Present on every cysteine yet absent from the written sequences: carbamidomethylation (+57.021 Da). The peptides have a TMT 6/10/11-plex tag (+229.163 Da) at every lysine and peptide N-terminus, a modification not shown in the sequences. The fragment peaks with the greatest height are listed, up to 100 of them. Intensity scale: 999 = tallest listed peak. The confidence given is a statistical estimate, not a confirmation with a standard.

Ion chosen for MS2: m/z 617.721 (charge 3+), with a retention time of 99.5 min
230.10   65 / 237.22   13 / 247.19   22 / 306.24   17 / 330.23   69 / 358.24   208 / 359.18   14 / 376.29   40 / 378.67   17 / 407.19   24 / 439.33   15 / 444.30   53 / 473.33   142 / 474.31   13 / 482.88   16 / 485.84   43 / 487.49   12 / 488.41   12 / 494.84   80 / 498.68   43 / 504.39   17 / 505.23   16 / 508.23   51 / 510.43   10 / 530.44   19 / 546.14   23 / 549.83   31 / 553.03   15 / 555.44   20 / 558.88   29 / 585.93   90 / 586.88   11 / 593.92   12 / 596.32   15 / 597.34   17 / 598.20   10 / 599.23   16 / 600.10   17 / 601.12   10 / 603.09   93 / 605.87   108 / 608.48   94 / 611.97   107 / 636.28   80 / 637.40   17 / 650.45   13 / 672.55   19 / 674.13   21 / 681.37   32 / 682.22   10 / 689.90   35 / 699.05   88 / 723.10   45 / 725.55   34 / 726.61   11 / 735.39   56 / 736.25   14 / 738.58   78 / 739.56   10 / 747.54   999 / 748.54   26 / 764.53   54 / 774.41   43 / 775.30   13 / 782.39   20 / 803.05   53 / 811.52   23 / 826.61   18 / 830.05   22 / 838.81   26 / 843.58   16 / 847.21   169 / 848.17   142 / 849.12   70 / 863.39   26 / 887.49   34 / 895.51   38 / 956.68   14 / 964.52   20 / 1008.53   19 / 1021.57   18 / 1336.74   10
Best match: QPPETLLTLRPK (high, 99%)
Elemental formula: C79[13C]8H149N19[15N]2O22
Intensity explained: 47%
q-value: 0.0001
Protein's organism: Homo sapiens
Peak identities: a1 = 330.23, b1 = 358.24, b1 13C = 359.18, y1 = 376.29, y2 = 473.33, y2 13C = 474.31, y8(2+) = 585.93, b9-H2O(2+) = 603.09, b4 = 681.37, b4 13C = 682.22, y10(2+) = 699.05, y4-NH3 = 725.55, y4-NH3 13C = 726.61, y11(2+) = 747.54, b5-H2O = 764.53, b5 = 782.39, b6 = 895.51

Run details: The sample was prepared from Homo sapiens. The sample: run type: fraction series; strain: Jurkat; material: cells; health: T-cell acute lymphoblastic leukemia cell line; time: 4 hours; tmt channels: vehicle (DMSO) x3, ALV1 1 µM, ALV2 1 µM; fraction: 3. Digestion protease: trypsin. MS2 spectra: CID, acquired on Orbitrap Fusion Lumos. Fragment m/z values are accurate only to about 0.5.